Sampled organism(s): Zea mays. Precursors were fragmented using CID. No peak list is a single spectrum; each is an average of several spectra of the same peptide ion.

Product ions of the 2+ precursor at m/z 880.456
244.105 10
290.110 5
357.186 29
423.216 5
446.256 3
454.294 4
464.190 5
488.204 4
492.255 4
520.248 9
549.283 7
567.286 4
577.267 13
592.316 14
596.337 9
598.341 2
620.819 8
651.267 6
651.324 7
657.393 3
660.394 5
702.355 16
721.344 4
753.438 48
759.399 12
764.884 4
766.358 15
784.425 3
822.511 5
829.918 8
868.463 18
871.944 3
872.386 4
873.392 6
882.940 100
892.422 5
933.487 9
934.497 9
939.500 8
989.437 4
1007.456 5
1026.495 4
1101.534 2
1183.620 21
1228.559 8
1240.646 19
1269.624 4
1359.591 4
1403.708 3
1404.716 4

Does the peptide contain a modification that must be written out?
The answer is no.

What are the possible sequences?
GWLYGPFADPPILDAK
P(correct): 99%

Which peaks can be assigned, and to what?
y4: 446.256
y7: 753.438
y8: 868.463
y9: 939.500
y11: 1183.620
y11 2+: 592.316
y12: 1240.646
y12 2+: 620.819
y13: 1403.708
y13 2+: 702.355
b2: 244.105
b3: 357.186
b4: 520.248
b5: 577.267
b8: 892.422
b9: 1007.456
b9-H2O: 989.437
a4: 492.255
a5: 549.283
p-NH3 2+: 871.944
int DPPI: 423.216
y13 M+1: 1404.716

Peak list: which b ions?
b2, b3, b4, b5, b8 and b9.

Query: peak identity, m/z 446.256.
It is y4 at m/z 446.256: the last 4 residues (LDAK), charge 1+.

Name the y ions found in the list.
y4, y7, y8, y9, y11, y12 and y13.